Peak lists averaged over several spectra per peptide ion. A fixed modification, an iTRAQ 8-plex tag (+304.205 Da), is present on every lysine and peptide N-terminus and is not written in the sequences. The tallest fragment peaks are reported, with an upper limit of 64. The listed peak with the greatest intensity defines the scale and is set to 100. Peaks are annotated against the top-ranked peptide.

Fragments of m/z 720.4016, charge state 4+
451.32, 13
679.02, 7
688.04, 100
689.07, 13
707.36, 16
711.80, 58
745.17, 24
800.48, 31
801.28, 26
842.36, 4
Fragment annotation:
451.32  y1
800.48  y11(2+)
688.04  b10-H2O(2+)
Putative peptide: IQDEASETTITPLPHMFVIK [tentative]

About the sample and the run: Material from Arabidopsis thaliana was analysed. The technique used to fragment the peptides was CID. MS2 resolution: low (0.5 m/z tolerance).